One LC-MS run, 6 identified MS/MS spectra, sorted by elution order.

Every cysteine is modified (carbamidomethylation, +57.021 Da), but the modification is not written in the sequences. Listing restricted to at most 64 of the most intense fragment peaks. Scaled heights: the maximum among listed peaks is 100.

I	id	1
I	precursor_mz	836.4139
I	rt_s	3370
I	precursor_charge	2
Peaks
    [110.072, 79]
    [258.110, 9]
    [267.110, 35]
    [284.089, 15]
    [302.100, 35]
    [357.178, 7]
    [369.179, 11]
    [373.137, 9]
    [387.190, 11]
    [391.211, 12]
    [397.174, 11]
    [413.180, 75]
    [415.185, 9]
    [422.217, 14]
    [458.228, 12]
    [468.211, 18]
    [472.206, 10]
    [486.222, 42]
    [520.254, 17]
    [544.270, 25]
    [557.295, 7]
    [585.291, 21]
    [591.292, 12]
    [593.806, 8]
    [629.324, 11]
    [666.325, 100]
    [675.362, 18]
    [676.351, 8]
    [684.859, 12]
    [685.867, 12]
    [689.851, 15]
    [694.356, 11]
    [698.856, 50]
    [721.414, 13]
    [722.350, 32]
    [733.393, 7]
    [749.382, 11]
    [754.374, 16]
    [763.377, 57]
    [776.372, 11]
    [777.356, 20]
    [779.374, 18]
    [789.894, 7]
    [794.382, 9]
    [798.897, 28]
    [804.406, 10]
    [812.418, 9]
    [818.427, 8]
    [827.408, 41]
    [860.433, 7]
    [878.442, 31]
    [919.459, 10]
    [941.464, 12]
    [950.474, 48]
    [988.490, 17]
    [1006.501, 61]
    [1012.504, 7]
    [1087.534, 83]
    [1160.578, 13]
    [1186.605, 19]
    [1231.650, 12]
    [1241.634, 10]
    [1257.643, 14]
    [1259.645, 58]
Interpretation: EGDIAVHGVQPGVHEAG
Conf.: secure
Calculated monoisotopic mass: 1670.8012 Da; Precursor error: +7.2 ppm
Assignments: 110.072 is imm H | 258.110 is y3-H2O | 267.110 is int. HE | 284.089 is b3-H2O | 302.100 is b3 | 357.178 is int. GDIA | 387.190 is a4 | 391.211 is int. PGVH | 397.174 is b4-H2O | 413.180 is y4 | 415.185 is b4 | 422.217 is int. HGVQ | 458.228 is a5 | 468.211 is b5-H2O | 486.222 is b5 | 520.254 is int. PGVHE | 544.270 is y11++ | 557.295 is a6 | 585.291 is b6 | 591.292 is int. PGVHEA | 593.806 is y12++ | 629.324 is y13++ | 666.325 is y7 | 685.867 is y14++ | 689.851 is b14-H2O++ | 694.356 is a7 | 698.856 is b14++ | 722.350 is b7 | 754.374 is b15-H2O++ | 763.377 is b15++ | 776.372 is y8-H2O | 777.356 is y8-NH3 | 779.374 is b8 | 789.894 is b16-H2O++ | 794.382 is y8 | 798.897 is b16++ | 827.408 is p-H2O++ | 860.433 is b9-H2O | 878.442 is b9 | 950.474 is y10 | 988.490 is b10-H2O | 1006.501 is b10 | 1087.534 is y11 | 1160.578 is b12 | 1186.605 is y12 | 1231.650 is a13 | 1241.634 is b13-H2O | 1257.643 is y13 | 1259.645 is b13

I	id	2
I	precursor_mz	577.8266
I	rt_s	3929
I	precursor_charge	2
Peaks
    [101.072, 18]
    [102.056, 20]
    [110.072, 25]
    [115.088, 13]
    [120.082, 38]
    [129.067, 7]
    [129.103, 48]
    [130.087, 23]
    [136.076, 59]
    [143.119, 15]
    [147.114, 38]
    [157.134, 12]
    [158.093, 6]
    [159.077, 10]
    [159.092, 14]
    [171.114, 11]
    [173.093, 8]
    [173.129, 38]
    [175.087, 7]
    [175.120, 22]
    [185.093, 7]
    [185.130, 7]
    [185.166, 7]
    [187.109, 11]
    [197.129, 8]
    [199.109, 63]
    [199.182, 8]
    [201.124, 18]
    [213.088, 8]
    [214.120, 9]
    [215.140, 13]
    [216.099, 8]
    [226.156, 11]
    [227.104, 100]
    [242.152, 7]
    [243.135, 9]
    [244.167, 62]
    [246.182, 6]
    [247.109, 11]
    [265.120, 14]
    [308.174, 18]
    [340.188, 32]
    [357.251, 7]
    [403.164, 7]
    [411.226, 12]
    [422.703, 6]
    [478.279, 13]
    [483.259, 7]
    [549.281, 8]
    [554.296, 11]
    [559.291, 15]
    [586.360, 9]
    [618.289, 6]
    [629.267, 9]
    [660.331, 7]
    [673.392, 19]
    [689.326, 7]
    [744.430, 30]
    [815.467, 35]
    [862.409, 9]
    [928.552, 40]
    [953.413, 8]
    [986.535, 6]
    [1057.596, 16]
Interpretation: PELAASGATLPK
Conf.: secure
Calculated monoisotopic mass: 1153.6343 Da; Precursor error: +3.8 ppm
Assignments: 101.072 is int. GA-CO | 102.056 is imm E | 129.067 is int. GA | 129.103 is y1-H2O | 130.087 is y1-NH3 | 147.114 is y1 | 157.134 is int. LA-CO | 159.077 is int. AS | 173.093 is int. AT | 185.130 is int. LA | 197.129 is int. TL-H2O | 199.109 is a2 | 215.140 is int. TL | 216.099 is int. ASG | 226.156 is y2-H2O | 227.104 is b2 | 243.135 is int. EL | 244.167 is y2 | 340.188 is b3 | 357.251 is y3 | 411.226 is b4 | 586.360 is y6 | 673.392 is y7 | 744.430 is y8 | 815.467 is y9 | 928.552 is y10 | 1057.596 is y11

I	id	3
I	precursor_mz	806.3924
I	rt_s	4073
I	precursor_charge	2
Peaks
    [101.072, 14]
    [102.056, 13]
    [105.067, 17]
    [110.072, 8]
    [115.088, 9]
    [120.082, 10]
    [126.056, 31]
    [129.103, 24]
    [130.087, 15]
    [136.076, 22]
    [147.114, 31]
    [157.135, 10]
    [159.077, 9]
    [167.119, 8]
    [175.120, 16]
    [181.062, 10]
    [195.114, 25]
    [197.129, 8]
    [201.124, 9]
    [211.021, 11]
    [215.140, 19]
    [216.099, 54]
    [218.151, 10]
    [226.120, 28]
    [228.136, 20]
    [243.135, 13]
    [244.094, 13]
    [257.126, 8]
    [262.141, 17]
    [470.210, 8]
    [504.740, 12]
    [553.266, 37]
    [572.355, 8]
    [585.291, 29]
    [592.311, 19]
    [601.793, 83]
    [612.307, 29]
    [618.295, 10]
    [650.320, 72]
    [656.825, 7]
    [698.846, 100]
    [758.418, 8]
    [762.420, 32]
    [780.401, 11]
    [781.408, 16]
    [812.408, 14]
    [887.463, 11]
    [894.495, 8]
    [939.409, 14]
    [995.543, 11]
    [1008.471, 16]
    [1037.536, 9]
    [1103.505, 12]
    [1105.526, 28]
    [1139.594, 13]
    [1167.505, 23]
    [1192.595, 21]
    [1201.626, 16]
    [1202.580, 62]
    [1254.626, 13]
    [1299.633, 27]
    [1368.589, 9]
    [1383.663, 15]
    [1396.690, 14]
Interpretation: SQPPPPPYYPPEDK
Conf.: secure
Calculated monoisotopic mass: 1610.7617 Da; Precursor error: +5.3 ppm
Assignments: 101.072 is imm Q | 102.056 is imm E | 129.103 is y1-H2O | 130.087 is y1-NH3 | 136.076 is imm Y | 147.114 is y1 | 167.119 is int. PP-CO | 195.114 is int. PP | 216.099 is b2 | 226.120 is int. QP | 262.141 is y2 | 504.740 is y8++ | 553.266 is y9++ | 585.291 is y5 | 601.793 is y10++ | 618.295 is int. PPPYY | 650.320 is y11++ | 698.846 is y12++ | 1008.471 is y8 | 1105.526 is y9 | 1202.580 is y10 | 1299.633 is y11 | 1396.690 is y12

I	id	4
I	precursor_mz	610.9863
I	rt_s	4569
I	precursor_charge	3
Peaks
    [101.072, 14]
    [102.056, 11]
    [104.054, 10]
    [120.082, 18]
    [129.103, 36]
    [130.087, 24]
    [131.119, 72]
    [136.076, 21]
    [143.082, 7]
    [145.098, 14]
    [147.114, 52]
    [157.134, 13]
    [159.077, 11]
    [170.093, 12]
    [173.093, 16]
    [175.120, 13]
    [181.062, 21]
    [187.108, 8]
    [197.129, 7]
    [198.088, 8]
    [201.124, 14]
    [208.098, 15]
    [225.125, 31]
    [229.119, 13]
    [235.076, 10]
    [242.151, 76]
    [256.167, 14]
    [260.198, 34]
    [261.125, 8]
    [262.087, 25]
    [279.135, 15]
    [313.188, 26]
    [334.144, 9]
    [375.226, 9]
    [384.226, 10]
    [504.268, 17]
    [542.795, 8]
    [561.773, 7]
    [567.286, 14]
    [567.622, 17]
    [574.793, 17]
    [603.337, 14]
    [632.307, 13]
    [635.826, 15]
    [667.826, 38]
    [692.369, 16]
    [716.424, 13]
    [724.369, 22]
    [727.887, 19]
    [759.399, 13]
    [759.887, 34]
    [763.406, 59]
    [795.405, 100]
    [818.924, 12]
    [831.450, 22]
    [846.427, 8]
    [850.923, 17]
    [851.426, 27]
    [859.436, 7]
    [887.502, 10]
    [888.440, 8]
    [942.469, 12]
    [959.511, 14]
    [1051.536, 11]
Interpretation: LQAAIADAEQRGEM[+15.9949]ALK
Conf.: secure
Calculated monoisotopic mass: 1829.9305 Da; Precursor error: +3.6 ppm
Assignments: 101.072 is imm Q | 102.056 is imm E | 104.054 is imm M | 129.103 is y1-H2O | 130.087 is y1-NH3 | 147.114 is y1 | 225.125 is b2-NH3 | 242.151 is b2 | 256.167 is int. AAI | 260.198 is y2 | 313.188 is b3 | 384.226 is b4 | 542.795 is y10-CH4SO++ | 574.793 is y10++ | 632.307 is y11++ | 635.826 is y12-CH4SO++ | 667.826 is y12++ | 692.369 is y13-CH4SO++ | 724.369 is y13++ | 727.887 is y14-CH4SO++ | 759.887 is y14++ | 763.406 is y15-CH4SO++ | 795.405 is y15++ | 850.923 is y16-NH3++ | 851.426 is y16-NH3++ 13C | 859.436 is y16++

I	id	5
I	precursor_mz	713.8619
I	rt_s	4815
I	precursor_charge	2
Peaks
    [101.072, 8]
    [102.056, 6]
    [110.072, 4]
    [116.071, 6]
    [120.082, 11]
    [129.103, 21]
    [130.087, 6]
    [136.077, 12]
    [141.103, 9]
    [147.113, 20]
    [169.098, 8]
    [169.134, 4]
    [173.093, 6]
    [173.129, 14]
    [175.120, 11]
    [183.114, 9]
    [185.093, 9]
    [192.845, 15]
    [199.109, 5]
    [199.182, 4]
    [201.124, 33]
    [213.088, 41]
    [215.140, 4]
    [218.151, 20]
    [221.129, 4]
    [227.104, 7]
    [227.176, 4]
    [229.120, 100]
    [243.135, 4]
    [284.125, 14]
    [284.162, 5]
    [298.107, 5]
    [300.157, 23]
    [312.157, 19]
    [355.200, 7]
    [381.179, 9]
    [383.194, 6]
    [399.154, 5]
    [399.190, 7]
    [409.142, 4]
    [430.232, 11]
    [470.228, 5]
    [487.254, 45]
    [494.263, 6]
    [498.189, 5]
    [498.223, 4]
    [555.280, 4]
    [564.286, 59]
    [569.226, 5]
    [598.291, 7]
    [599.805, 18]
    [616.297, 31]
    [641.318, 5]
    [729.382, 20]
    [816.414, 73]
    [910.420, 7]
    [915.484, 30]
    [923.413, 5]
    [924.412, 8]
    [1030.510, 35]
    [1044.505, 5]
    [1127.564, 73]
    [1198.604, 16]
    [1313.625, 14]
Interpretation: IDAPDVSIEGPDAK
Conf.: secure
Calculated monoisotopic mass: 1425.6987 Da; Precursor error: +7.4 ppm
Assignments: 102.056 is imm E | 129.103 is y1-H2O | 130.087 is y1-NH3 | 141.103 is int. AP-CO | 147.113 is y1 | 169.098 is int. AP | 185.093 is int. PD-CO | 201.124 is a2 | 213.088 is int. PD | 215.140 is int. IE-CO | 218.151 is y2 | 229.120 is b2 | 243.135 is int. IE | 284.125 is int. DAP | 300.157 is b3 | 312.157 is int. PDV | 383.194 is int. APDV | 399.154 is int. DAPD | 399.190 is int. PDVS | 430.232 is y4 | 470.228 is y5-NH3 | 487.254 is y5 | 555.280 is y11-H2O++ | 564.286 is y11++ | 598.291 is y6-H2O | 599.805 is y12++ | 616.297 is y6 | 641.318 is int. PDVSIE | 729.382 is y7 | 816.414 is y8 | 915.484 is y9 | 1030.510 is y10 | 1127.564 is y11 | 1198.604 is y12 | 1313.625 is y13

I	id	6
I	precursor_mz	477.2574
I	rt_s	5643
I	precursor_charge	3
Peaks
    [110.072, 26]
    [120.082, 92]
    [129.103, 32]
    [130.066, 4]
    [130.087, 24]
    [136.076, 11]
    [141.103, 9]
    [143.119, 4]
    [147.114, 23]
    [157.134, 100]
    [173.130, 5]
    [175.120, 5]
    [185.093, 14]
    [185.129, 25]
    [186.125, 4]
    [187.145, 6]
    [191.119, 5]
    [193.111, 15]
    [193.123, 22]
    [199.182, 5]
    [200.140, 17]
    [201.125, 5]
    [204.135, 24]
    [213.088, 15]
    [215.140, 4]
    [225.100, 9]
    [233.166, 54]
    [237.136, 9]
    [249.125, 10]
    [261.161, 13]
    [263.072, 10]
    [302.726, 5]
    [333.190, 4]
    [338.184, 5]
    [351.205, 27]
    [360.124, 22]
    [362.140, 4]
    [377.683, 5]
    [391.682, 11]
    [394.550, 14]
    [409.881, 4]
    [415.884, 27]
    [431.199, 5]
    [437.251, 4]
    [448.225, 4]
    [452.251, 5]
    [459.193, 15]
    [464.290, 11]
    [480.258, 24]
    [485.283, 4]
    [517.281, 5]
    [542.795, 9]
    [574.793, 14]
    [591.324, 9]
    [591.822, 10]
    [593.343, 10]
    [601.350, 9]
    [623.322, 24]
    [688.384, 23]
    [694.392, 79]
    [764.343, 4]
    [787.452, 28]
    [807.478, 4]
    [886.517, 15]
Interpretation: ALPDM[+15.9949]VVSHLFGK
Conf.: secure
Calculated monoisotopic mass: 1428.7435 Da; Precursor error: +4.8 ppm
Assignments: 110.072 is imm H | 120.082 is imm F | 129.103 is y1-H2O | 130.087 is y1-NH3 | 147.114 is y1 | 157.134 is a2 | 185.093 is int. PD-CO | 185.129 is b2 | 186.125 is y2-H2O | 204.135 is y2 | 213.088 is int. PD | 225.100 is int. SH | 233.166 is int. LF-CO | 261.161 is int. LF | 263.072 is int. DM[+15.9949] | 338.184 is int. SHL | 351.205 is y3 | 360.124 is int. PDM[+15.9949] | 362.140 is int. DM[+15.9949]V | 415.884 is y11+++ | 437.251 is int. VSHL | 459.193 is int. PDM[+15.9949]V | 464.290 is y4 | 485.283 is y9-CH4SO++ | 517.281 is y9++ | 542.795 is y10-CH4SO++ | 574.793 is y10++ | 591.324 is y11-CH4SO++ | 591.822 is y11-CH4SO++ 13C | 601.350 is y5 | 623.322 is y11++ | 688.384 is y6 | 787.452 is y7 | 886.517 is y8

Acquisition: Sample: Homo sapiens. Experimental condition: material: saliva; clinical group: healthy; fraction: 1. For these spectra the fragmentation method was HCD.